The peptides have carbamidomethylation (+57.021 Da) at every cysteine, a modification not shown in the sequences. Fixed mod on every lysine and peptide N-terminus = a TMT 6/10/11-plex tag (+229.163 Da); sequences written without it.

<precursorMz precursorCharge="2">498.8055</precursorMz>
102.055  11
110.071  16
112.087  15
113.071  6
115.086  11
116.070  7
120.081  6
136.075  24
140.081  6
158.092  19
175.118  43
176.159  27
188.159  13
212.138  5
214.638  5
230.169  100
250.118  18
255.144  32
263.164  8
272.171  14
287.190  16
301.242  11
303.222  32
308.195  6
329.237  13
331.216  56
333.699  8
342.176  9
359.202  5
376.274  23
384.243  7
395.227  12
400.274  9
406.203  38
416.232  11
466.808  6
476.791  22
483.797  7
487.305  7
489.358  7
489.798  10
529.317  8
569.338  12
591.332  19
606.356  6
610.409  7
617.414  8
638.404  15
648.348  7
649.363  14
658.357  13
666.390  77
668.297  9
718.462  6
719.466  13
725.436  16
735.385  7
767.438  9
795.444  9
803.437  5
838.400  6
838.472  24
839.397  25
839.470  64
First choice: TPPISPR
Match confidence: tentative, 50%
Not ruled out: TPPLSPR [tentative, 50%]
I/L variants: identical fragment masses.
Peaks accounted for (top candidate): 112.087: Imm-R-NH3, 158.092: y1-NH3, 175.118: y1, 230.169: whole tag, 255.144: y2-NH3, 272.171: y2, 303.222: a1, 308.195: internal PPI, 331.216: b1, 333.699: y6(2+), 342.176: y3-NH3, 359.202: y3, 395.227: internal PPIS, 400.274: a2, 489.798: prec-H2O(2+), 569.338: y5, 610.409: a4, 638.404: b4, 649.363: y6-NH3, 666.390: y6, 725.436: b5

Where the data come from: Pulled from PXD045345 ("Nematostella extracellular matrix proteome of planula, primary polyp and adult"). Organism: Nematostella vectensis. Recorded for this sample: material: decellularized mesoglea (extracellular matrix). Proteins were digested with trypsin. Spectrometer: Q Exactive.